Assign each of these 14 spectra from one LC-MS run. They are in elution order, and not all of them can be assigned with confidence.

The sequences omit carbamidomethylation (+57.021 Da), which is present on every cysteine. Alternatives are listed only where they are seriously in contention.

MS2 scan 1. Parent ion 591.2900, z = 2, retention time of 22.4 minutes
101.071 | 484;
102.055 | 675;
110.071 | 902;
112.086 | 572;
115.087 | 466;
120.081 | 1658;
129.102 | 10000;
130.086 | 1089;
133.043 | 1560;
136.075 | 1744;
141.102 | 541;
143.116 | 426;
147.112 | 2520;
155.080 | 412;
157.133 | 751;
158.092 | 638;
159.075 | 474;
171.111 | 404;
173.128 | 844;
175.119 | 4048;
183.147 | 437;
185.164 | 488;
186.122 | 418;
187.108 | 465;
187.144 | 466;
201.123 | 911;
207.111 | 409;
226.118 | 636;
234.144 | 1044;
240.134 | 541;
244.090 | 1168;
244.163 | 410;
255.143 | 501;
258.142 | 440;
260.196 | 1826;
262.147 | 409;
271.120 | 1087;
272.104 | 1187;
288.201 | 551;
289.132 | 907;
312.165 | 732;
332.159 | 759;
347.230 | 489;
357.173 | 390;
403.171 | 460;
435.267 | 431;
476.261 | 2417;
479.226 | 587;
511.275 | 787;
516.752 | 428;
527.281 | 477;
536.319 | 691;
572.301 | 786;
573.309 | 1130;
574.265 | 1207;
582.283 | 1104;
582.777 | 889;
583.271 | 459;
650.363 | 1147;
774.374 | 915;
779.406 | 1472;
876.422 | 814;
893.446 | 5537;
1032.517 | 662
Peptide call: CKNQ[+0.9840]NTFLR
How sure: 90%
Other candidates: CKNQN[+0.9840]TFLR 10%
Molecular formula: C49H80N16O16S | Calculated monoisotopic mass: 1180.5659 Da | Error: -0.4 ppm | Cleavages seen: 8 of 8
Peak identities for the leading candidate:
  112.09 imm. R-NH3
  120.08 imm. F
  133.04 a1
  158.09 y1-NH3
  175.12 y1
  271.12 b2-H2O
  272.10 b2-NH3
  288.20 y2
  289.13 b2
  403.17 b3
  435.27 y3
  511.28 y8^2
  536.32 y4
  582.28 p-H2O^2
  582.78 p-NH3^2
  650.36 y5
  779.41 y6
  876.42 y7-NH3
  893.45 y7

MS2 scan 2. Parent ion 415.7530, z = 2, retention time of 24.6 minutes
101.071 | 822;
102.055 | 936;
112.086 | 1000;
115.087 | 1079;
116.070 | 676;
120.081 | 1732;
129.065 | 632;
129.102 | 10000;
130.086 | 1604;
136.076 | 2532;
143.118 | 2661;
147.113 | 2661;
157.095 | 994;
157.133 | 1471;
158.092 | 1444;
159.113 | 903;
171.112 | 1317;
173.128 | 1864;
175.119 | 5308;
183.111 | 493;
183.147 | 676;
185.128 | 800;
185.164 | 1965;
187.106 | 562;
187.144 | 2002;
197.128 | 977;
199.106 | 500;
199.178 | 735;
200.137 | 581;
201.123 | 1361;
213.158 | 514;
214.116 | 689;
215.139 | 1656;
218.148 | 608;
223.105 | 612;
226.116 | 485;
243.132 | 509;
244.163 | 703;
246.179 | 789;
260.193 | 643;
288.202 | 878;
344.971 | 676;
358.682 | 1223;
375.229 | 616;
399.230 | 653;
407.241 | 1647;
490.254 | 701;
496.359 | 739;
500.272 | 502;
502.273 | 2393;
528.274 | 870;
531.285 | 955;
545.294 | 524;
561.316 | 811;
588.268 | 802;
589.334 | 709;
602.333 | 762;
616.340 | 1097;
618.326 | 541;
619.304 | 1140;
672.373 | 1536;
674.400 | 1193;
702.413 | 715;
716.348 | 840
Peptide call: KEELLAK
How sure: 30%
Other candidates: AGEISLLK 10%; KQ[+0.9840]EALLK 5%; KAEEILK 5%; something else 50%
Peak identities for the leading candidate:
  102.06 imm. E
  129.10 y1-H2O
  130.09 y1-NH3
  147.11 y1
  201.12 y2-NH3
  218.15 y2
  407.24 p-NH3^2
  500.27 b4
  702.41 y6

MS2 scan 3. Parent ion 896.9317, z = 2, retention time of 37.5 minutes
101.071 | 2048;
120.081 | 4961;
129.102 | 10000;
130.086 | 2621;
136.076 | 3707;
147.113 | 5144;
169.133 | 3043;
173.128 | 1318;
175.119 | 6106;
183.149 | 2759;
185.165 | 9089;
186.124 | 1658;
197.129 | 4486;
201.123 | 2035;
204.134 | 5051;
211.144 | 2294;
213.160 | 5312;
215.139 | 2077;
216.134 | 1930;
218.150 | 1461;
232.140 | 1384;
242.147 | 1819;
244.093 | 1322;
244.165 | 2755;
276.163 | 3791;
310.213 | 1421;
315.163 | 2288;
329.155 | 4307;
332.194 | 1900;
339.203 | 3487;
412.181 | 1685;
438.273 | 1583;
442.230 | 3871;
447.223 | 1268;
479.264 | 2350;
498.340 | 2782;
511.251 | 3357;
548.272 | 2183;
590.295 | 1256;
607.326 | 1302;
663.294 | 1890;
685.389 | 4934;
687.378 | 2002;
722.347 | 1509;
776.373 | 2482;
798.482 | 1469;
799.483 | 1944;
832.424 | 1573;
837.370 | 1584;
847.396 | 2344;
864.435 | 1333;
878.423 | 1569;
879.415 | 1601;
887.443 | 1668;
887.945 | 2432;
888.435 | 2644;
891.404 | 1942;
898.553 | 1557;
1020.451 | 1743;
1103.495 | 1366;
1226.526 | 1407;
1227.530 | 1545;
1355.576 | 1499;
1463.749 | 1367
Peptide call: VPLQQN[+0.9840]FQDN[+0.9840]QFQGK
How sure: 55%
Other candidates: VPLQQNFQ[+0.9840]DN[+0.9840]QFQGK 30%; VPLQQ[+0.9840]NFQDN[+0.9840]QFQGK 5%
Peak identities for the leading candidate:
  101.07 imm. Q
  120.08 imm. F
  129.10 y1-H2O
  130.09 y1-NH3
  147.11 y1
  169.13 a2
  186.12 y2-H2O
  197.13 b2
  204.13 y2
  310.21 b3
  315.16 y3-NH3
  332.19 y3
  339.20 internal-PLQ
  438.27 b4
  479.26 y4
  590.30 y5-NH3
  607.33 y5
  722.35 y6
  837.37 y7
  847.40 y14^2
  1227.53 y10
  1355.58 y11

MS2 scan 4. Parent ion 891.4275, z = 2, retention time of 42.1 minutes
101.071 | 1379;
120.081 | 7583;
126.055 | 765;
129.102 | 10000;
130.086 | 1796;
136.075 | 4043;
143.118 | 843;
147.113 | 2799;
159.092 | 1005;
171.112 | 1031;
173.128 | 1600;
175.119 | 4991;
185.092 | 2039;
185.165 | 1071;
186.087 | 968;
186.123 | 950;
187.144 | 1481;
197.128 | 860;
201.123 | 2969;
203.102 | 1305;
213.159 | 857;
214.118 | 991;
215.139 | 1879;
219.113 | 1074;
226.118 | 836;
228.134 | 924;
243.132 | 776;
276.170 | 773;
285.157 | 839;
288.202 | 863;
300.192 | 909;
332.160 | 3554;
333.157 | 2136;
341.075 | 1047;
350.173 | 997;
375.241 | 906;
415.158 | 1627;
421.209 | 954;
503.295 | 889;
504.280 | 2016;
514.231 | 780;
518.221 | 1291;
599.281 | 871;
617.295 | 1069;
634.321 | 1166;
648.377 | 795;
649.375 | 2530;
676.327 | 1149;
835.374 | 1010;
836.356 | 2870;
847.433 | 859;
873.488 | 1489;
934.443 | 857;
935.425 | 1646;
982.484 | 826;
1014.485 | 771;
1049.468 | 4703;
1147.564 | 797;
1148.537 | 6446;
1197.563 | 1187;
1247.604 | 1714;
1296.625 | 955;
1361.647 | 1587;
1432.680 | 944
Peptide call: TTFANVVNVCGN[+0.9840]Q[+0.9840]SIR
How sure: 98%
Molecular formula: C74H120N22O27S | Calculated monoisotopic mass: 1780.8414 Da | Error: -0.5 ppm | Cleavages seen: 12 of 15
Peak identities:
  120.08 imm. F
  173.13 internal-SI-CO
  175.12 y1
  185.09 b2-H2O
  186.09 internal-AN
  186.12 internal-NV-CO
  201.12 internal-SI
  203.10 b2
  214.12 internal-NV
  219.11 internal-FA
  285.16 internal-ANV
  288.20 y2
  332.16 b3-H2O
  333.16 internal-FAN
  350.17 b3
  421.21 b4
  504.28 y4
  518.22 b5-NH3
  617.30 b6-NH3
  634.32 b6
  676.33 y6
  836.36 y7
  847.43 b8
  935.43 y8
  1049.47 y9
  1148.54 y10
  1247.60 y11
  1361.65 y12
  1432.68 y13

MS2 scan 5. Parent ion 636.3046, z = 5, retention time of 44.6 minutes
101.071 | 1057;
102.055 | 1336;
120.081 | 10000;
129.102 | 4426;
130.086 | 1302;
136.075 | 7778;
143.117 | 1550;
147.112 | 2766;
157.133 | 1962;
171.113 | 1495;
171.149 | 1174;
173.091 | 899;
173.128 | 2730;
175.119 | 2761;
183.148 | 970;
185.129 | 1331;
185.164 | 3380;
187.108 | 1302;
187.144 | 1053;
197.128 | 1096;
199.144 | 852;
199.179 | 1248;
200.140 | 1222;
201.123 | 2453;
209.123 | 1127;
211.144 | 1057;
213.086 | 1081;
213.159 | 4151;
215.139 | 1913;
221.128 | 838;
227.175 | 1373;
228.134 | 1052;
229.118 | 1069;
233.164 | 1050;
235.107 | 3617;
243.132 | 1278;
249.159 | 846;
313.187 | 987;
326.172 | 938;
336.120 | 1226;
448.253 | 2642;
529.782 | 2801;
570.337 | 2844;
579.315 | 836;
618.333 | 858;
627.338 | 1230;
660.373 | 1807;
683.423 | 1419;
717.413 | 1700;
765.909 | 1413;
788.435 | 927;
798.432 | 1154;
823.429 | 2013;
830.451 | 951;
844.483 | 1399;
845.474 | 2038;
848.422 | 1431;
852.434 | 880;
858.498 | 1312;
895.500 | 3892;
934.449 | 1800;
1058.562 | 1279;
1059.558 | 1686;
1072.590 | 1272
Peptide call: unidentified

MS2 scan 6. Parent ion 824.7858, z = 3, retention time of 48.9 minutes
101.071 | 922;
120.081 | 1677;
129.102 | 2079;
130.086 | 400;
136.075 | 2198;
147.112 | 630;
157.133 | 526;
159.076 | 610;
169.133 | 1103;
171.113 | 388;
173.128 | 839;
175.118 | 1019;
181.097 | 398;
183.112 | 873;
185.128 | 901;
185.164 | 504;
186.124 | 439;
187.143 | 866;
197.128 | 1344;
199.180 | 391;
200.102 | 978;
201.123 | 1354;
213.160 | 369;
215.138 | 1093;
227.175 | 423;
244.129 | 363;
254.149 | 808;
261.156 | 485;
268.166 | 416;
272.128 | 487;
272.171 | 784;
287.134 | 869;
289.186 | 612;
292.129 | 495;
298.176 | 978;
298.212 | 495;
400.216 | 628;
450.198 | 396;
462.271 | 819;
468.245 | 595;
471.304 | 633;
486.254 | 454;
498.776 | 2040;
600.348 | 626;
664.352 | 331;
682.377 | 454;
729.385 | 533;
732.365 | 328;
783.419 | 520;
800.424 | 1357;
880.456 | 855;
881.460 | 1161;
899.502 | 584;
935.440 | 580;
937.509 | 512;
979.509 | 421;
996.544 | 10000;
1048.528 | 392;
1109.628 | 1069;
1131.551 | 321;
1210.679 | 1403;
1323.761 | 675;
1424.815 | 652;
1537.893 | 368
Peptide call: IVASN[+0.9840]LVTGLPKQ[+0.9840]TPGSSGDFIIR
How sure: 30%
Other candidates: TGLTKRVLQGEQILGHYSQTSR 15%; something else 55%
Peak identities for the leading candidate:
  120.08 imm. F
  175.12 y1
  185.16 a2
  213.16 b2
  468.25 b5-H2O
  486.25 b5
  800.42 y15-NH3^2
  937.51 y18^2
  1048.53 y10
  1323.76 b13
  1424.82 b14

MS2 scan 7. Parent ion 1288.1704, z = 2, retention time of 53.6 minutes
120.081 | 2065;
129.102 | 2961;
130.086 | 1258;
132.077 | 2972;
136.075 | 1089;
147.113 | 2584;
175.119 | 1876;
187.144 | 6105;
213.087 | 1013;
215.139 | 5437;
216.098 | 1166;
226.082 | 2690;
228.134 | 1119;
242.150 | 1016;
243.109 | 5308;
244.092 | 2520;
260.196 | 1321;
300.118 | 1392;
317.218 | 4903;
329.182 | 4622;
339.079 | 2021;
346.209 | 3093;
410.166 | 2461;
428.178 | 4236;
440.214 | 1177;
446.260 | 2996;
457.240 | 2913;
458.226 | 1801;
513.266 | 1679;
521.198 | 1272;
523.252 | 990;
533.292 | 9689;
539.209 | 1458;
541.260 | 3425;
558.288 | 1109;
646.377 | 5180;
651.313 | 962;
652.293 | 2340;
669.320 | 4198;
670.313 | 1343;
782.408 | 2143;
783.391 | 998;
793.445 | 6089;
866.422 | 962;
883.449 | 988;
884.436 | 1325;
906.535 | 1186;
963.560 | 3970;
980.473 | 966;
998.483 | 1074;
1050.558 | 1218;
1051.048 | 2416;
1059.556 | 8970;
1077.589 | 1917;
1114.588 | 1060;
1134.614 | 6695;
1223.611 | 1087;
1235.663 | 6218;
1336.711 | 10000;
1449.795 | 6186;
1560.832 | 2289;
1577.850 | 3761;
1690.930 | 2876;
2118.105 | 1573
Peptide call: TLNQPDSQLQLTTGNGLFLSEGLK isolated at M+1
How sure: 60%
Other candidates: TLNQ[+0.9840]PDSQLQLTTGNGLFLSEGLK 25%
Peak identities for the leading candidate:
  120.08 imm. F
  129.10 y1-H2O
  130.09 y1-NH3
  147.11 y1
  187.14 a2
  213.09 internal-PD
  215.14 b2
  216.10 internal-SQ
  228.13 internal-LN
  242.15 internal-QL
  243.11 internal-NQ
  260.20 y2
  300.12 internal-PDS
  317.22 y3
  329.18 b3
  428.18 internal-QPDS
  440.21 b4-NH3
  446.26 y4
  457.24 b4
  533.29 y5
  541.26 internal-PDSQL
  646.38 y6
  651.31 b6-H2O
  652.29 b6-NH3
  669.32 b6
  793.45 y7
  906.54 y8
  980.47 b9-NH3
  1050.56 y20-H2O^2
  1051.05 y20-NH3^2
  1059.56 y20^2
  1077.59 y10
  1114.59 y21-H2O^2
  1134.61 y11
  1235.66 y12
  1336.71 y13
  1449.80 y14
  1560.83 y15-NH3
  1577.85 y15
  1690.93 y16
  2118.11 y20

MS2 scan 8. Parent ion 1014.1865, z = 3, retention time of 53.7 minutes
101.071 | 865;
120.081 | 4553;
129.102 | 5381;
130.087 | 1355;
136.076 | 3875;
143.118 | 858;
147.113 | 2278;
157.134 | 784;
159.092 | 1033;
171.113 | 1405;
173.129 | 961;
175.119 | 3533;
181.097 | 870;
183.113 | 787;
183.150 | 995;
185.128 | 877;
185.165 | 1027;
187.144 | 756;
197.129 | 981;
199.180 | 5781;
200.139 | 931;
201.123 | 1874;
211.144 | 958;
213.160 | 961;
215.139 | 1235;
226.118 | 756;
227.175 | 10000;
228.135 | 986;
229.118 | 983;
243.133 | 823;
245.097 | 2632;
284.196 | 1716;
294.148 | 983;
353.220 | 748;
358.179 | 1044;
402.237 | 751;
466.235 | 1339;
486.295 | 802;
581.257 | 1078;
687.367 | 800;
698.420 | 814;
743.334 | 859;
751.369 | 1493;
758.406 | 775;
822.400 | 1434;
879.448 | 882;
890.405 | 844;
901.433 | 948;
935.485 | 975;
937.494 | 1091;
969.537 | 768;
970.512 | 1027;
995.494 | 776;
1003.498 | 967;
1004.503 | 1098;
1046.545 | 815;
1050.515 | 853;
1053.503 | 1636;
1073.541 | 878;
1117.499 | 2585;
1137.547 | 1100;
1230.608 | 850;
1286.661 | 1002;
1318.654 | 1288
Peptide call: ASLTNVTDPSLDLTSLSLEVGCGAPAPVVR isolated at M+1
How sure: 35%
Other candidates: ASLTN[+0.9840]VTDPSLDLTSLSLEVGCGAPAPVVR 15%; EHGAVAVERVTKSPGETSKPRPFAGGGYR 10%; something else 40%
Peak identities for the leading candidate:
  175.12 y1
  687.37 b7

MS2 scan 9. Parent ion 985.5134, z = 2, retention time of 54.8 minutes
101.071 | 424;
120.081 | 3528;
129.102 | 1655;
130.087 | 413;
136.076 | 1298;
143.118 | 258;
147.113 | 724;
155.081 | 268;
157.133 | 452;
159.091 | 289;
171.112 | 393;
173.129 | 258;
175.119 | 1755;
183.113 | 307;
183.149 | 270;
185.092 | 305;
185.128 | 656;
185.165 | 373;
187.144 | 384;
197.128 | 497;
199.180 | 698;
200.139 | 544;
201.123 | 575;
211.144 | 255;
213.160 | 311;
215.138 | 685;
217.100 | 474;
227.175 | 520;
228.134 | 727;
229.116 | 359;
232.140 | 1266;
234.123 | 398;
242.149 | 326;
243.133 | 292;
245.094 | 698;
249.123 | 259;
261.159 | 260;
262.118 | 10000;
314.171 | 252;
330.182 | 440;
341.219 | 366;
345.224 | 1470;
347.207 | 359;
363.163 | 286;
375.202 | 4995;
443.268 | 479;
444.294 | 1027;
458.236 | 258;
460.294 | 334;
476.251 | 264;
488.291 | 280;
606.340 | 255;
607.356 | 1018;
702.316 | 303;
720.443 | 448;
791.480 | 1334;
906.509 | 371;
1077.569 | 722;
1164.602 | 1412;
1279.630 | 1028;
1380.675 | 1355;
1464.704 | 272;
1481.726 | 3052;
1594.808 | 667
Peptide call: QIFSCGRLRFSEIPMK isolated at M+1
How sure: 80%
Other candidates: something else 20%
Peak identities:
  101.07 a1
  120.08 imm. F
  129.10 y1-H2O
  130.09 y1-NH3
  147.11 y1
  242.15 b2
  375.20 y3
  458.24 b4-H2O
  476.25 b4
  488.29 y4
  1464.70 b12-NH3
  1481.73 b12
  1594.81 b13

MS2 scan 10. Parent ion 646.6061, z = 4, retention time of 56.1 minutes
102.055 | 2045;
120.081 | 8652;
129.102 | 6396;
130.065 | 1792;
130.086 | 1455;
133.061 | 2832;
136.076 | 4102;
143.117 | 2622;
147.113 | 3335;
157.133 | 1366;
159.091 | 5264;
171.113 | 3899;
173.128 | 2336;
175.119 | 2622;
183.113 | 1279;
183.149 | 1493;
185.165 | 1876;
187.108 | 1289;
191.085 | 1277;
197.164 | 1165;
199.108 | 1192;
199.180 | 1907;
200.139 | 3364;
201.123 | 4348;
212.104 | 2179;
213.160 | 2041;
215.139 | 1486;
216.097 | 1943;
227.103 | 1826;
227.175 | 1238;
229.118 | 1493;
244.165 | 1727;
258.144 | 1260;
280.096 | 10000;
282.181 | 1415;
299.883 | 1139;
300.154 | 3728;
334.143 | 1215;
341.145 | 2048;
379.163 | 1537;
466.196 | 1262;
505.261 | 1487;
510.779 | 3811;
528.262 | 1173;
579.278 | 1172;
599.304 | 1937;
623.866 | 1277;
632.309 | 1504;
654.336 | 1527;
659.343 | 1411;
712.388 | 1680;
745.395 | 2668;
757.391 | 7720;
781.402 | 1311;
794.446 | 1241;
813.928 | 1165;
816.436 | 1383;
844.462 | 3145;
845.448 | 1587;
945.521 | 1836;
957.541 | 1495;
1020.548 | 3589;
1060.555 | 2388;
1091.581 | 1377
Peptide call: GKDLSMIVLLPNEIDGLQ[+0.9840]KLEEK
How sure: 80%
Other candidates: something else 20%
Peak identities:
  102.06 imm. E
  129.10 y1-H2O
  130.09 y1-NH3
  147.11 y1
  199.11 b4-NH3^2
  258.14 y2-H2O
  505.26 y13^3
  632.31 b6
  745.40 b7
  757.39 y13^2
  813.93 y14^2
  844.46 b8
  945.52 y8
  957.54 b9
  1060.56 y9

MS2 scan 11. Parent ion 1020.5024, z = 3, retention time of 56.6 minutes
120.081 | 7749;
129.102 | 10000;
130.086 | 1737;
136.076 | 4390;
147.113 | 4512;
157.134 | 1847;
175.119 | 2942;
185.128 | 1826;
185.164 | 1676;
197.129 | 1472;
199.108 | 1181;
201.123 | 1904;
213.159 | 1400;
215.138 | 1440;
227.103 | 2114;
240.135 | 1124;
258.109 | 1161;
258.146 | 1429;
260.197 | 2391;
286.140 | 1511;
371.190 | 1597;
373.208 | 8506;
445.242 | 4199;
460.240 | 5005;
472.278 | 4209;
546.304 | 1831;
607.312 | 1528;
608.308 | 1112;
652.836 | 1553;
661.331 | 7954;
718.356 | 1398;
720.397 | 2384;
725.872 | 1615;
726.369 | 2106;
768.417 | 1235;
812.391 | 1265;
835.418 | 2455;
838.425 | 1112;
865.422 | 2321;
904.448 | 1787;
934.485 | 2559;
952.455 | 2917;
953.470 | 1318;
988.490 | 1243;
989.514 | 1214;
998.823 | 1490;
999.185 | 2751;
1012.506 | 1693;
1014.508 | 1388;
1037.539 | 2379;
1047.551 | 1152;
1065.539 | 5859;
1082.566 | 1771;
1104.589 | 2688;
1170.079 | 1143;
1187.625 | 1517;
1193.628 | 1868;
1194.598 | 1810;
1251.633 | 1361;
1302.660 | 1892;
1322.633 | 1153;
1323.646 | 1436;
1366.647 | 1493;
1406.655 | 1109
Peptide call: FRIEDGFSLKEQLQ[+0.9840]DM[+15.9949]GLVDLFSPEK isolated at M+1
How sure: 60%
Other candidates: FRIEDGFSLKEQ[+0.9840]LQDM[+15.9949]GLVDLFSPEK isolated at M+1 30%
Peak identities for the leading candidate:
  120.08 imm. F
  129.10 y1-H2O
  130.09 y1-NH3
  147.11 y1
  185.16 internal-LV-CO
  199.11 internal-PE-CO
  201.12 internal-SL
  213.16 internal-LV
  227.10 internal-PE
  258.11 internal-EQ
  258.15 y2-H2O
  371.19 internal-EQL
  373.21 y3
  445.24 internal-LFSP
  460.24 y4
  546.30 b4
  607.31 y5
  652.84 b11-H2O^2
  661.33 b5
  718.36 b6
  720.40 y6
  725.87 b12^2
  726.37 b12^2 13C
  835.42 y7
  838.43 b14-NH3^2
  865.42 b7
  904.45 b15^2
  934.49 y8
  952.46 b8
  988.49 y17-H2O^2
  1014.51 p-NH3^3
  1037.54 a9
  1065.54 b9
  1104.59 y10
  1170.08 b20^2
  1187.63 y11-CH4SO
  1193.63 b10
  1251.63 y11
  1302.66 y12-CH4SO
  1366.65 y12

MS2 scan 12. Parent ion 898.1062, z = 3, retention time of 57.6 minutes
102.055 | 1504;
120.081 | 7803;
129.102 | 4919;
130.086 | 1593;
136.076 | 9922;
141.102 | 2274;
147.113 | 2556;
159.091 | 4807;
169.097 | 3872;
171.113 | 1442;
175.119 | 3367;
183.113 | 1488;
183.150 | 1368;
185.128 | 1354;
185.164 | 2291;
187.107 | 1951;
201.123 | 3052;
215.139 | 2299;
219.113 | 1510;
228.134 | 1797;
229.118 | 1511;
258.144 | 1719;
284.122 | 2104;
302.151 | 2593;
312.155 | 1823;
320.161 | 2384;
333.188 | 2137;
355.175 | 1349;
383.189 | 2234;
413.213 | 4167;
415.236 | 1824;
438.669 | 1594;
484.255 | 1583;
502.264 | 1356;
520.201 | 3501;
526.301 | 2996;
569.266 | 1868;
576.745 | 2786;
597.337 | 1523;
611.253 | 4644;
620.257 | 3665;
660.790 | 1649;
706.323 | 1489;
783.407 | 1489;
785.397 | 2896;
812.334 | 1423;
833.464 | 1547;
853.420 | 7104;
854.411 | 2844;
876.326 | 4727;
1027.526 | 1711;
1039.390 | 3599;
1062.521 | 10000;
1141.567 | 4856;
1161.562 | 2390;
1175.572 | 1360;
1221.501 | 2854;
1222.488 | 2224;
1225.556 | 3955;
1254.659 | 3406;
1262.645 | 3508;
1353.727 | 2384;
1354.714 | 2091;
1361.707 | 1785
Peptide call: RM[+15.9949]PCAEDYLSVVLNQ[+0.9840]LCVLHEK isolated at M+1
How sure: 50%
Other candidates: RM[+15.9949]PCAEDYLSVVLN[+0.9840]QLCVLHEK isolated at M+1 40%
Peak identities for the leading candidate:
  102.06 imm. E
  129.10 y1-H2O
  130.09 y1-NH3
  136.08 imm. Y
  147.11 y1
  258.14 y2-H2O
  383.19 b3-H2O
  413.21 y3
  438.67 b7^2
  520.20 b8^2
  526.30 y4
  576.75 b9^2
  611.25 b10-H2O^2
  620.26 b10^2
  660.79 b11-H2O^2
  785.40 y6
  812.33 b7-CH4SO
  876.33 b7
  1027.53 y8
  1039.39 b8
  1141.57 y9
  1221.50 b10-H2O
  1222.49 b10-NH3
  1254.66 y10
  1353.73 y11

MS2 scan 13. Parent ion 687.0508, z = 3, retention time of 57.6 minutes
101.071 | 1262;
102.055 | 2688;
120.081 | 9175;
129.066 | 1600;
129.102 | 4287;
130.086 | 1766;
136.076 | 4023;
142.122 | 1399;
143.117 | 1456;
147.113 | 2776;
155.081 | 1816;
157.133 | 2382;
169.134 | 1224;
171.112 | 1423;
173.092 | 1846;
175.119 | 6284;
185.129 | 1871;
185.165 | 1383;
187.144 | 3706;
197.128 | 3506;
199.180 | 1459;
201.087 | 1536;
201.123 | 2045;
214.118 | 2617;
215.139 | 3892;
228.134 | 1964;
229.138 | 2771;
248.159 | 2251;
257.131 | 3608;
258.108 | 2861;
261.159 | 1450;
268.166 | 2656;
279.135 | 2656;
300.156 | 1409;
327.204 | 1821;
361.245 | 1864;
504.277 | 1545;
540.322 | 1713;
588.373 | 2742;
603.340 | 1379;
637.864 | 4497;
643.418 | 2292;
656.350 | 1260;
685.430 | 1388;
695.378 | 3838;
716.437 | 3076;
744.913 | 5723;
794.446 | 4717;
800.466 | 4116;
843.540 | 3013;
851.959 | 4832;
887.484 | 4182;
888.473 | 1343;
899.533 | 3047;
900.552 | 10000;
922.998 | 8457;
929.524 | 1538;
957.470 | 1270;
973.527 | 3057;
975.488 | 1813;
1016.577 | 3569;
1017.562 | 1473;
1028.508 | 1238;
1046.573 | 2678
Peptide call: unknown

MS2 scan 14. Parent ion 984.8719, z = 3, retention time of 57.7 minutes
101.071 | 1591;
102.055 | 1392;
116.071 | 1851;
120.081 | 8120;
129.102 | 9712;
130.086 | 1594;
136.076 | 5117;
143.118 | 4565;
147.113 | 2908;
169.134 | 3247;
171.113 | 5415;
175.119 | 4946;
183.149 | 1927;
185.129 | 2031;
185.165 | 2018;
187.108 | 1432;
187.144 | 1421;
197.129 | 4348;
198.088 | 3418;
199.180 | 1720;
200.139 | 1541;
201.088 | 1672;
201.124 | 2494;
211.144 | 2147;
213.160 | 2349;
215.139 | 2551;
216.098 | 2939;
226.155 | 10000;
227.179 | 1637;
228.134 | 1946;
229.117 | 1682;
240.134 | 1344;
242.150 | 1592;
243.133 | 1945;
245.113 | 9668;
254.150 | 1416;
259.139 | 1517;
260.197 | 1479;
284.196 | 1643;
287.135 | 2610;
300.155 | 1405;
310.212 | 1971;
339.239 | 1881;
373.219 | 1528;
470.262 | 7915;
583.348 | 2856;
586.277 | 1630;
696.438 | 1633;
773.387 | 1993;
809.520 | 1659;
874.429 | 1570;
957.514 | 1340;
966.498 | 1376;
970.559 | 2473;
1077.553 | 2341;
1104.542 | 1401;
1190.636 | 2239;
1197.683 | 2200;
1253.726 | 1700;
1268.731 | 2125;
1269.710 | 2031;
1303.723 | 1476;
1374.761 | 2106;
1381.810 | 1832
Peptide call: VAEGTQVLELPFKGDDITMVLILPKPE
How sure: 90%
Molecular formula: C135H222N30O41S | Calculated monoisotopic mass: 2951.5929 Da | Error: +0.3 ppm | Cleavages seen: 10 of 26 | Peptide ends: one end was not made by the enzyme
Peak identities:
  101.07 imm. Q
  102.06 imm. E
  120.08 imm. F
  143.12 a2
  171.11 b2
  187.11 y3^2
  245.11 y2
  287.14 internal-GTQ
  300.16 b3
  339.24 internal-LPK
  470.26 y4
  583.35 y5
  586.28 b6
  696.44 y6
  809.52 y7
  957.51 b18^2

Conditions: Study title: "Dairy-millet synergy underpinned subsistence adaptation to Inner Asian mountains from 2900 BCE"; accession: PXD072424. Sample species: Homo sapiens. Palaeoproteomic analysis of archaeological human dental calculus from a long-used mountain cemetery, spanning about 3000 BCE to 1400 CE. It traces dairy consumption, including the milk species, over time alongside isotope evidence for millet consumption. Each run is calculus from one individual, with one individual injected twice. Experimental condition: material: dental calculus; extract: EDTA demineralization, FASP tryptic digest. The digest was prepared with trypsin. Instrument = Q Exactive HF.